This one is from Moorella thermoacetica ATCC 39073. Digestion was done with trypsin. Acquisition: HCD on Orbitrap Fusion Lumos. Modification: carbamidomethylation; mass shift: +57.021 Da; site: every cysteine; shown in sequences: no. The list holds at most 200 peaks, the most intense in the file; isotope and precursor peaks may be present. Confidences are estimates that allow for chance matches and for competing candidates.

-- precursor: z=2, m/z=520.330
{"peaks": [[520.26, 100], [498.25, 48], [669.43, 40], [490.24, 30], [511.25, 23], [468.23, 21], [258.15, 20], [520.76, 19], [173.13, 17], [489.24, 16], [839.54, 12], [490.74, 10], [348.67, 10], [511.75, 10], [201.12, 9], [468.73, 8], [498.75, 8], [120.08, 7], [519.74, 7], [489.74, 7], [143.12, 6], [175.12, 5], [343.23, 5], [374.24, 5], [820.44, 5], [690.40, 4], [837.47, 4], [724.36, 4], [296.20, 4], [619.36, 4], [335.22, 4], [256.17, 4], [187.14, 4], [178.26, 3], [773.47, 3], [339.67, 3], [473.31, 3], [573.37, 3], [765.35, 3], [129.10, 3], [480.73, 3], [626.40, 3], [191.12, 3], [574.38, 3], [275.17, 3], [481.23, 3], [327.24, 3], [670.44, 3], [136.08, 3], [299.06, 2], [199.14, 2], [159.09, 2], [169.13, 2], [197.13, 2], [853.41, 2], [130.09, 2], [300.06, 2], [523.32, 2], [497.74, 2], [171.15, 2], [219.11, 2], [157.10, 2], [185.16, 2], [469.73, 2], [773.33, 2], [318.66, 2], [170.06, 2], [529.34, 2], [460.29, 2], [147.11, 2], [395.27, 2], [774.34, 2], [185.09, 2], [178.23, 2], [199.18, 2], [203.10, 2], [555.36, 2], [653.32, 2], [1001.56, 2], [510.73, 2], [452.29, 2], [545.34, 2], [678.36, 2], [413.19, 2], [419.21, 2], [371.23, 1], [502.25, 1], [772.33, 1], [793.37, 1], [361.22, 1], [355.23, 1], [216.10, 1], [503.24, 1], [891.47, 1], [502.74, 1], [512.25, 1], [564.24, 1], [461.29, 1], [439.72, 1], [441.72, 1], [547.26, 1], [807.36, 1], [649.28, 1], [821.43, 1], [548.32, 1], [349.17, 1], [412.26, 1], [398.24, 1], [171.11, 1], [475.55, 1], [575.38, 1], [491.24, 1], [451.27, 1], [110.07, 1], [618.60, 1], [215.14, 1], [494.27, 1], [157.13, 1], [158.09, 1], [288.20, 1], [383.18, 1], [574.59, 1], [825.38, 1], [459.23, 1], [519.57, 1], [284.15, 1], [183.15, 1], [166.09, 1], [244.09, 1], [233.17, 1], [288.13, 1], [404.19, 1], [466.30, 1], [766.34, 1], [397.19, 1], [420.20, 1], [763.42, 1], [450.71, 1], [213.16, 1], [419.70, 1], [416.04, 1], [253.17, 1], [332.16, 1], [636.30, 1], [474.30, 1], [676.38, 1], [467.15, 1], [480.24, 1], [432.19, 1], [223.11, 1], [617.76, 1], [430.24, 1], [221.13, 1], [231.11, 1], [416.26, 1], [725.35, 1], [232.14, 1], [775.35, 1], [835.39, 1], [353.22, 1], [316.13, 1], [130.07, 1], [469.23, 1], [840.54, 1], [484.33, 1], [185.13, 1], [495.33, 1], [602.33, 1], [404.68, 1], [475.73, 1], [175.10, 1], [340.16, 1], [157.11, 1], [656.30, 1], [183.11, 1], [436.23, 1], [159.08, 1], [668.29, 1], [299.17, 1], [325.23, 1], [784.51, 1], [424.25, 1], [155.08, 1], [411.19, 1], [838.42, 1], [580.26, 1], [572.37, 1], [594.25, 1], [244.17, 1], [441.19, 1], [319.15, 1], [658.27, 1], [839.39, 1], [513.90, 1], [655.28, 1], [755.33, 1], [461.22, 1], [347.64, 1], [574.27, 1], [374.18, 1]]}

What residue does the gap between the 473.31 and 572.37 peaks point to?
Observed difference: 99.06. Matching residue: valine (V). Residue mass: 99.07.

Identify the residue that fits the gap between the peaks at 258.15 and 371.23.
Spacing 113.08 -> leucine or isoleucine (L/I), residue mass 113.08.

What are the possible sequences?
SLGIPVVVGAK, very high

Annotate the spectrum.
669.43 y7 | 258.15 b3 | 173.13 a2 | 839.54 y9 | 201.12 b2 | 343.23 a4 | 374.24 y4 | 296.20 int(PVV) | 335.22 y7(2+) | 256.17 int(VVG) | 473.31 y5 | 129.10 y1-H2O | 275.17 y3 | 670.44 y7 13C | 130.09 y1-NH3 | 523.32 int(PVVVGA) | 147.11 y1 | 395.27 int(PVVV) | 452.29 int(PVVVG) | 371.23 b4 | 355.23 int(VVVG) | 353.22 b4-H2O | 840.54 y9 13C | 183.11 b2-H2O | 572.37 y6

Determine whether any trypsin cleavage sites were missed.
No site was missed.